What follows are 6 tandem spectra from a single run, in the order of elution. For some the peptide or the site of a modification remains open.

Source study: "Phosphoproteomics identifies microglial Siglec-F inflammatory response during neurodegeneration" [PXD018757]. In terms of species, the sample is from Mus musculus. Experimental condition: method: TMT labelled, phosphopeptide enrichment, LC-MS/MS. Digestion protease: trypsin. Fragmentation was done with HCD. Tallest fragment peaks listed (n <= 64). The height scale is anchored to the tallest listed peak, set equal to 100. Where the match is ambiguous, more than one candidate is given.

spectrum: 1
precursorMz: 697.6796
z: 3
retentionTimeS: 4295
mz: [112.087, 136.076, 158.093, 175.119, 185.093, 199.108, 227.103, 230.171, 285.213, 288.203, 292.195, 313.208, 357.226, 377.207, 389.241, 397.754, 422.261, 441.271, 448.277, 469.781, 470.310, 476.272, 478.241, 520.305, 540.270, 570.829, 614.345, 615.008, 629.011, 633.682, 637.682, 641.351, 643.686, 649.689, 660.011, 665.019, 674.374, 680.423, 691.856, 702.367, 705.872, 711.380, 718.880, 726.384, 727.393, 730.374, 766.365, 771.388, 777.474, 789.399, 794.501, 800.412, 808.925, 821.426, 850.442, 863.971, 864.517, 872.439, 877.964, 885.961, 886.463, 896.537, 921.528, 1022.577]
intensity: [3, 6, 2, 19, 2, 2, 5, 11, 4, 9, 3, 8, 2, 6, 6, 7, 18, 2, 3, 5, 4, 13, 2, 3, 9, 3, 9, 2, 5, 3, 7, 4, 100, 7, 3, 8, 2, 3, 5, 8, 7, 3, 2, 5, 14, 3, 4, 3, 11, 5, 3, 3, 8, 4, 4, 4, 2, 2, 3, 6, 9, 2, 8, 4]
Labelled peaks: 175.119 [y1]; 288.203 [y2]; 377.207 [b1]; 540.270 [b2]; 766.365 [b4]; 158.093 [y1-NH3]; 357.226 [y3-H3PO4]; 470.310 [y4-H3PO4]; 794.501 [y7-H3PO4]; 397.754 [y7-H3PO4 2+]; 441.271 [y8-H3PO4 2+]; 469.781 [y9-H3PO4 2+]; 520.305 [y10-H3PO4 2+]; 570.829 [y11-H3PO4 2+]; 614.345 [y12-H3PO4 2+]; 727.393 [y14-H3PO4 2+]; 808.925 [y15-H3PO4 2+]; 476.272 [b2-CH4SO]; 702.367 [b4-CH4SO]; 789.399 [b5-CH4SO]; 665.019 [p-H3PO4 3+]; 112.087 [imm(R-NH3)]; 136.076 [imm(Y)]; 230.171 [whole tag]
Ranking:
1) [TMT6plex]-M[Oxidation]YPESTTGSPARLS[Phospho]LR (prob. 98%)
Mass error: +4.7 ppm
Species: Mus musculus
Order not shown by the fragments: P3-E4, S5-S14

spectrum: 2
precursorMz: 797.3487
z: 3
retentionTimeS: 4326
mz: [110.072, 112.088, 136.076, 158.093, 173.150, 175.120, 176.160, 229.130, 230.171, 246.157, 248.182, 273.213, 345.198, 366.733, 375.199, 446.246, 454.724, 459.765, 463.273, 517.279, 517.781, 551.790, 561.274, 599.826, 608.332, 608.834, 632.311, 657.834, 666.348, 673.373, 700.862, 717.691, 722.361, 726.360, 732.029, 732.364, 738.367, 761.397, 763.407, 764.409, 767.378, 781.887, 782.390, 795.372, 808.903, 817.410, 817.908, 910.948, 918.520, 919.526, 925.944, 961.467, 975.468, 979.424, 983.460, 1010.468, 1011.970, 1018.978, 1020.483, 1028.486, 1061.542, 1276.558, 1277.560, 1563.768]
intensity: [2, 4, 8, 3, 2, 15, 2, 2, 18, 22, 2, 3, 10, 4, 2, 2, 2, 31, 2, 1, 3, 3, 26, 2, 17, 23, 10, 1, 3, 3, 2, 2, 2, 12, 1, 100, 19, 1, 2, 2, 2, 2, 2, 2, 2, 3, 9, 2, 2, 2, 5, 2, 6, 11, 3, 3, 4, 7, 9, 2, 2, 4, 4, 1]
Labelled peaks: 175.120 [y1]; 246.157 [y2]; 375.199 [y3]; 366.733 [y4 2+]; 918.520 [y6]; 459.765 [y6 2+]; 517.279 [y7 2+]; 345.198 [b1]; 446.246 [b2]; 561.274 [b3]; 632.311 [b4]; 795.372 [b5]; 158.093 [y1-NH3]; 229.130 [y2-NH3]; 551.790 [y8-H3PO4 2+]; 608.332 [y9-H3PO4 2+]; 979.424 [b7-H3PO4]; 767.378 [a5]; 673.373 [internal GEK[TMT6plex]E]; 112.088 [imm(R-NH3)]; 136.076 [imm(Y)]; 230.171 [whole tag]; 608.834 [y9-H3PO4 2+ iso1]; 919.526 [y6 iso1]
Ranking:
1) [TMT6plex]-DTDAYS[Phospho]DLS[Phospho]DGEK[TMT6plex]EAR (prob. 99%)
Mass error: +4.7 ppm
Species: Mus musculus
Order not shown by the fragments: S6-S9, G11-E12

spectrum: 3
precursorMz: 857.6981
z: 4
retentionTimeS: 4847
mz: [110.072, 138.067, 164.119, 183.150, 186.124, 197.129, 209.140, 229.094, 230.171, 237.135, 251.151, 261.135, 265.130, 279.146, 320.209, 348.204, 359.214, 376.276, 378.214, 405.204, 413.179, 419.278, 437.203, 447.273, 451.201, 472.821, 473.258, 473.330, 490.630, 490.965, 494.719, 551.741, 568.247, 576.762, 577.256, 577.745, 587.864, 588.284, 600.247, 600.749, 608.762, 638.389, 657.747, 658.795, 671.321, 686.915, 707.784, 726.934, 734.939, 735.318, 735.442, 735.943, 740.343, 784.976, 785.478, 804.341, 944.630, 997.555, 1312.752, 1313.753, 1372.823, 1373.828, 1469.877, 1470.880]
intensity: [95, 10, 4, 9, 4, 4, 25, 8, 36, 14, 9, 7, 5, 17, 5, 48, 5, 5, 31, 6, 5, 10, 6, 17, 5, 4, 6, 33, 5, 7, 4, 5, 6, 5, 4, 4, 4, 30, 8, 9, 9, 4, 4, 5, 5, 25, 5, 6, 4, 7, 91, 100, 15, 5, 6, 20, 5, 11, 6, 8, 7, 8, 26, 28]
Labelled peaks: 376.276 [y1]; 473.330 [y2]; 944.630 [y4]; 472.821 [y4 2+]; 587.864 [y6 2+]; 638.389 [y7 2+]; 1372.823 [y8]; 686.915 [y8 2+]; 1469.877 [y9]; 735.442 [y9 2+]; 490.630 [y9 3+]; 784.976 [y10 2+]; 359.214 [b1]; 473.258 [b2]; 588.284 [b3]; 735.318 [b4]; 726.934 [y9-NH3 2+]; 671.321 [b4-CH4SO]; 804.341 [b5-H3PO4]; 197.129 [internal VP]; 209.140 [internal HV-CO]; 229.094 [internal NN]; 237.135 [internal HV]; 251.151 [internal IH]; 348.204 [internal PIH]; 413.179 [internal PSNN]; 447.273 [internal VPIH]; 110.072 [imm(H)]; 230.171 [whole tag]; 490.965 [y9 3+ iso1]; 735.943 [y9 2+ iso1]; 785.478 [y10 2+ iso1]; 1373.828 [y8 iso1]; 1470.880 [y9 iso1]
Ranking:
1) [TMT6plex]-ENDM[Oxidation]S[Phospho]PSNNVVPIHVPPTTENK[TMT6plex]PK[TMT6plex] (prob. 98%)
Mass error: +5.0 ppm
Species: Mus musculus
Order not shown by the fragments: S5-H14, T19-E20, N21-K22

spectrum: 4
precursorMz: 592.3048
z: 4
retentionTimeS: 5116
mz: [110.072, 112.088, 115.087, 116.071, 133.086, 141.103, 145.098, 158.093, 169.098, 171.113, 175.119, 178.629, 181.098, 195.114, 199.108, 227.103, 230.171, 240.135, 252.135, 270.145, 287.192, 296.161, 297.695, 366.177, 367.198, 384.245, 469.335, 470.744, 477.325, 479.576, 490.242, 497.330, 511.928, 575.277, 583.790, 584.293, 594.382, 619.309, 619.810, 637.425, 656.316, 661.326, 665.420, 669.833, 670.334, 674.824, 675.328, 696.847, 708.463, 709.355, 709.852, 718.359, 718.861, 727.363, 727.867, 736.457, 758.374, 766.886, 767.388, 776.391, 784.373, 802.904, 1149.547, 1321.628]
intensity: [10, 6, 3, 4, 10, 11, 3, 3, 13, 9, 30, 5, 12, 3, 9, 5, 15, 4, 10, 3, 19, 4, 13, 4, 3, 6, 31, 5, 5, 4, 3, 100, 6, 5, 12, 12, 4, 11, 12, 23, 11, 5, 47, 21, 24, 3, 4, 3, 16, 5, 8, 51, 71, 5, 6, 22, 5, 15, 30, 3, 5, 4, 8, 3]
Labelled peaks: 175.119 [y1]; 490.242 [y3]; 287.192 [b1]; 384.245 [b2]; 497.330 [b3]; 594.382 [b4]; 665.420 [b5]; 736.457 [b6]; 158.093 [y1-NH3]; 656.316 [y5-H3PO4]; 784.373 [y6-H3PO4]; 470.744 [y7-H3PO4 2+]; 583.790 [y9-H3PO4 2+]; 619.309 [y10-H3PO4 2+]; 669.833 [y11-H3PO4 2+]; 718.359 [y12-H3PO4 2+]; 766.886 [y13-H3PO4 2+]; 469.335 [a3]; 637.425 [a5]; 708.463 [a6]; 141.103 [internal PA-CO]; 169.098 [internal PA]; 171.113 [internal PT-CO]; 181.098 [internal PT-H2O]; 195.114 [internal PP]; 199.108 [internal PT]; 227.103 [internal PE]; 240.135 [internal PAA]; 252.135 [internal PTA-H2O]; 270.145 [internal PTA]; 296.161 [internal PPT]; 367.198 [internal APPT]; 112.088 [imm(R-NH3)]; 230.171 [whole tag]; 584.293 [y9-H3PO4 2+ iso1]; 619.810 [y10-H3PO4 2+ iso1]; 670.334 [y11-H3PO4 2+ iso1]; 718.861 [y12-H3PO4 2+ iso1]
Ranking:
1) [TMT6plex]-GPLPAAPPTAPERQPS[Phospho]WER (prob. 99%)
Mass error: +5.0 ppm
Species: Mus musculus
Order not shown by the fragments: P7-S16, W17-E18

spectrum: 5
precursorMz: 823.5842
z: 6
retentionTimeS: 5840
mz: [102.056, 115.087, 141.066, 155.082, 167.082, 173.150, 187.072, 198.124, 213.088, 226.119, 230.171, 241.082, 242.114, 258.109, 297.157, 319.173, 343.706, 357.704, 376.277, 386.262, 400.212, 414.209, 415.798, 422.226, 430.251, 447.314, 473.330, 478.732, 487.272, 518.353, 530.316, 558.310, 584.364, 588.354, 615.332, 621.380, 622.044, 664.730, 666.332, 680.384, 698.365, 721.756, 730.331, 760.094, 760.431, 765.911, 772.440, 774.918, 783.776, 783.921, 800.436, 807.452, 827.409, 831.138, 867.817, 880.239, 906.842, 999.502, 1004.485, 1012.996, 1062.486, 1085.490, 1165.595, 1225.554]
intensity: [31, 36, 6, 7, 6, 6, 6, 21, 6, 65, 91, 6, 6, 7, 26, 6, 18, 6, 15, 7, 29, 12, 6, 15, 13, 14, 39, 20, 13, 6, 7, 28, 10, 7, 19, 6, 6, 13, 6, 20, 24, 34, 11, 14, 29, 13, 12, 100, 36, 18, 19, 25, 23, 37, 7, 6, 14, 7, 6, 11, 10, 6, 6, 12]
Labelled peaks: 376.277 [y1]; 473.330 [y2]; 415.798 [y3 2+]; 588.354 [y9 3+]; 621.380 [y10 3+]; 721.756 [y13 3+]; 760.094 [y14 3+]; 783.776 [y15 3+]; 807.452 [y16 3+]; 831.138 [y17 3+]; 430.251 [b2]; 487.272 [b3]; 558.310 [b4]; 615.332 [b5]; 698.365 [b6-H3PO4]; 827.409 [b7-H3PO4]; 1085.490 [b9-H3PO4]; 530.316 [a4]; 258.109 [internal EGA]; 297.157 [internal PQA]; 584.364 [internal PK[TMT6plex]E]; 800.436 [internal PK[TMT6plex]ESE]; 102.056 [imm(E)]; 230.171 [whole tag]; 760.431 [y14 3+ iso1]
Ranking:
1) [TMT6plex]-AEGAGT[Phospho]EEEGT[Phospho]PK[TMT6plex]ESEPQAAADATEVK[TMT6plex]ESTEEK[TMT6plex]PK[TMT6plex] (prob. 50%)
2) [TMT6plex]-AEGAGT[Phospho]EEEGTPK[TMT6plex]ESEPQAAADATEVK[TMT6plex]ES[Phospho]TEEK[TMT6plex]PK[TMT6plex] (prob. 15%)
3) [TMT6plex]-AEGAGT[Phospho]EEEGTPK[TMT6plex]ES[Phospho]EPQAAADATEVK[TMT6plex]ESTEEK[TMT6plex]PK[TMT6plex] (prob. 15%)
4) [TMT6plex]-AEGAGT[Phospho]EEEGTPK[TMT6plex]ESEPQAAADATEVK[TMT6plex]EST[Phospho]EEK[TMT6plex]PK[TMT6plex] (prob. 10%)
The peaks do not settle the modification site.
Species: Mus musculus

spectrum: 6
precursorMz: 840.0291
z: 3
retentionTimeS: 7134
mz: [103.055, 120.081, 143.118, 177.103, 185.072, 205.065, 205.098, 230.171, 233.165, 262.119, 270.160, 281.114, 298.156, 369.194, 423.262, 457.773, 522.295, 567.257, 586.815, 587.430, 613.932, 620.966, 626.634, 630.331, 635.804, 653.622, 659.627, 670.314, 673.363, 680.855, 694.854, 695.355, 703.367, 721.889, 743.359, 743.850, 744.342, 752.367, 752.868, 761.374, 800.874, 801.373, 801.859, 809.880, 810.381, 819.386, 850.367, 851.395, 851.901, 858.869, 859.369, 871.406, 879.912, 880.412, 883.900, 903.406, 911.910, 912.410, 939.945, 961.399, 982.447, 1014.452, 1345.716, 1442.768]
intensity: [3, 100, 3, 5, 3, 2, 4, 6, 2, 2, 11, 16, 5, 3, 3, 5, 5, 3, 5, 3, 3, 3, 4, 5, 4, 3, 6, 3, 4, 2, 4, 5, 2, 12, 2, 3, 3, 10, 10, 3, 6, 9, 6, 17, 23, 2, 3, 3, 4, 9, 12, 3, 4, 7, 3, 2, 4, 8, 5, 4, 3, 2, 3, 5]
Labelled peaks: 281.114 [y2]; 587.430 [b1]; 423.262 [b3 2+]; 635.804 [b6 2+]; 858.869 [b10 2+]; 457.773 [b4-H3PO4 2+]; 522.295 [b5-H3PO4 2+]; 586.815 [b6-H3PO4 2+]; 630.331 [b7-H3PO4 2+]; 670.314 [b7-H2O 2+]; 694.854 [b8-H3PO4 2+]; 752.367 [b9-H3PO4 2+]; 809.880 [b10-H3PO4 2+]; 911.910 [b12-H3PO4 2+]; 177.103 [internal GF-CO]; 205.065 [internal M[Oxidation]G]; 205.098 [internal GF]; 262.119 [internal GFG]; 120.081 [imm(F)]; 230.171 [whole tag]; 695.355 [b8-H3PO4 2+ iso1]; 752.868 [b9-H3PO4 2+ iso1]; 810.381 [b10-H3PO4 2+ iso1]; 859.369 [b10 2+ iso1]; 912.410 [b12-H3PO4 2+ iso1]
Ranking:
1) [TMT6plex]-K[TMT6plex]EES[Phospho]EESEDDM[Oxidation]GFGLFD (prob. 99%)
Mass error: +4.2 ppm
Species: Mus musculus
Order not shown by the fragments: S4-E6, S7-D10, M11-L15, F16-D17